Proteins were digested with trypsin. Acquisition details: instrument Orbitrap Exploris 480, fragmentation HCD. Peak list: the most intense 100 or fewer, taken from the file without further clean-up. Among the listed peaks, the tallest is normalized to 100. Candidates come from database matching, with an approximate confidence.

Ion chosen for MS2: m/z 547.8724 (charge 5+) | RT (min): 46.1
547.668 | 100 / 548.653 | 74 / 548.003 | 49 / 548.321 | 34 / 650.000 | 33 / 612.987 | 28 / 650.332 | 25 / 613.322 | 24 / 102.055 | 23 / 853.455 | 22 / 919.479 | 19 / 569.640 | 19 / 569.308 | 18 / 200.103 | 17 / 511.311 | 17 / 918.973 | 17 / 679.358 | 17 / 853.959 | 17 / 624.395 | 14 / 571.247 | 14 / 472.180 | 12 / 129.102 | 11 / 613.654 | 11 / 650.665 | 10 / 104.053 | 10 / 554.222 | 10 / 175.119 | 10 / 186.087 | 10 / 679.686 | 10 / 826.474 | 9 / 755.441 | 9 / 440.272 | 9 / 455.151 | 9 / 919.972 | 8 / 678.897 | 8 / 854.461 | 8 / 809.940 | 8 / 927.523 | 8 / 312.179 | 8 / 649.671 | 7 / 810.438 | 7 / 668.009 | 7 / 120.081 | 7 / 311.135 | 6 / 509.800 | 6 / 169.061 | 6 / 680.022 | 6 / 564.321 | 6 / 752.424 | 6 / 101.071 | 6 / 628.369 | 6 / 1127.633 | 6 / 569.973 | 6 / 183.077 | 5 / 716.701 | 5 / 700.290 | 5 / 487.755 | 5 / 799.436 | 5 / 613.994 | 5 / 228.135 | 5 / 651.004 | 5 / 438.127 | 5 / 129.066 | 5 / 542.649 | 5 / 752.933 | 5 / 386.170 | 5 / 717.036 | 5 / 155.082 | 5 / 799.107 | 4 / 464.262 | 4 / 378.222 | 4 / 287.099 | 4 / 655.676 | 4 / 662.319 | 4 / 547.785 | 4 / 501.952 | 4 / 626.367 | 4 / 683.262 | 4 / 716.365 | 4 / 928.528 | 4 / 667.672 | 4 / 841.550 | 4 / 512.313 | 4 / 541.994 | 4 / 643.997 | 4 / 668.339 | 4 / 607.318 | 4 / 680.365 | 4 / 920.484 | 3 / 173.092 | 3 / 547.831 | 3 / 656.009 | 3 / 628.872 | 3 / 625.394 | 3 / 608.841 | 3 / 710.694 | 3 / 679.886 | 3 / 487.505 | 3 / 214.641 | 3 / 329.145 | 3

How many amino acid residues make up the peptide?
25 amino acid residues.

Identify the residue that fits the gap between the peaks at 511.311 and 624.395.
Observed difference: 113.084. Matching residue: leucine or isoleucine (L/I). Residue mass: 113.084.

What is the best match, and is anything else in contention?
GQGDNVEAQMSDFTKSLTAMLAKHR (firm)

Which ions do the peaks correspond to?
- 101.071: imm. Q
- 102.055: imm. E
- 104.053: imm. M
- 120.081: imm. F
- 155.082: int. TA-H2O
- 169.061: b2-NH3
- 173.092: int. TA
- 175.119: y1
- 186.087: b2
- 200.103: int. AQ
- 287.099: int. GDN
- 312.179: y2
- 329.145: int. DNV
- 378.222: y6²⁺
- 386.170: int. GDNV
- 440.272: y3
- 455.151: b5-NH3
- 464.262: y8²⁺
- 472.180: b5
- 501.952: y13³⁺
- 511.311: y4
- 512.313: y4 M+1
- 554.222: b6-NH3
- 564.321: y10²⁺
- 569.308: y15³⁺
- 569.640: y15³⁺ M+1
- 569.973: y15³⁺ M+2
- 571.247: b6
- 612.987: y16³⁺
- 613.322: y16³⁺ M+1
- 613.654: y16³⁺ M+2
- 613.994: y16³⁺ M+3
- 624.395: y5
- 625.394: y5 M+1
- 628.369: y11²⁺
- 628.872: y11²⁺ M+1
- 655.676: y17³⁺
- 656.009: y17³⁺ M+1
- 678.897: y12²⁺
- 679.358: y18³⁺
- 683.262: b7-NH3
- 700.290: b7
- 752.424: y13²⁺
- 755.441: y6
- 809.940: y14²⁺
- 810.438: y14²⁺ M+1
- 826.474: y7
- 853.455: y15²⁺
- 853.959: y15²⁺ M+1
- 854.461: y15²⁺ M+2
- 918.973: y16²⁺
- 919.479: y16²⁺ M+1
- 919.972: y16²⁺ M+2
- 927.523: y8
- 928.528: y8 M+1
- 1127.633: y10

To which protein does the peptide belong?
beta-N-acetylhexosaminidase (Amuc_1032, B2UQX3), residues 299 to 323.

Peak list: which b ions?
b2, b5, b6 and b7.